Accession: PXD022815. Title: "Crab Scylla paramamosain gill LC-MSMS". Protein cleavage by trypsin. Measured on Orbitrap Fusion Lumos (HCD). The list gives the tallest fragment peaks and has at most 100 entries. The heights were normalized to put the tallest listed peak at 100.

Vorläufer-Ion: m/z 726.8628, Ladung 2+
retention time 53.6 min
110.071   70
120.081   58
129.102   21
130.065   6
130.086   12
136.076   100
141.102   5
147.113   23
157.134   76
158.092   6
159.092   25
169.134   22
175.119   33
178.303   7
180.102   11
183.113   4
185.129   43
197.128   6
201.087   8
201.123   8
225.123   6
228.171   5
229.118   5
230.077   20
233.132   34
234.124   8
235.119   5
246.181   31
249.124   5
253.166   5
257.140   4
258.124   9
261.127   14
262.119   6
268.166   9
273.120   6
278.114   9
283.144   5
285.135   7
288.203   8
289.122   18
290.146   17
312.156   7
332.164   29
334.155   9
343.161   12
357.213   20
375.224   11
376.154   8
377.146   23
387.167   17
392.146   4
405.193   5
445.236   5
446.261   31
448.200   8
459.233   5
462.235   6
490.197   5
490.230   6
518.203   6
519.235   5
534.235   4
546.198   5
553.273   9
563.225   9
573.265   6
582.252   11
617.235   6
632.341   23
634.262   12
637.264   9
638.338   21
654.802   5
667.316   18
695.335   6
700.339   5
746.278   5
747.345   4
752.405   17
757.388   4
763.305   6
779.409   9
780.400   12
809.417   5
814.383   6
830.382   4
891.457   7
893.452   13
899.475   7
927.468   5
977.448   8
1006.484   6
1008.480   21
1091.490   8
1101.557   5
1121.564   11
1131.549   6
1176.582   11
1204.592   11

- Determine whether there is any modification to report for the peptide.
  Yes. Modification(s): oxidation on M3.

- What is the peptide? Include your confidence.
  AIM(+15.99)IDNFWAEVK [0.99]

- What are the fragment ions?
  157.134,a2
120.081,imm. F
185.129,b2
246.181,y2
446.261,y4
332.164,b3
159.092,imm. W
632.341,y5
147.113,y1
377.146,int. DNF
1008.480,y8
129.102,y1-H2O
357.213,y3-H2O
387.167,int. WAE
893.452,y7
343.161,int. IDN
130.086,y1-NH3
1121.564,y9
375.224,y3
779.409,y6
563.225,int. DNFW
268.166,b3-CH4SO
376.154,int. M(+15.99)ID
448.200,int. NFW
490.230,int. IDNF
490.197,int. M(+15.99)IDN
405.193,int. FWA
519.235,int. NFWA
228.171,y2-H2O
534.235,int. FWAE
757.388,b7-CH4SO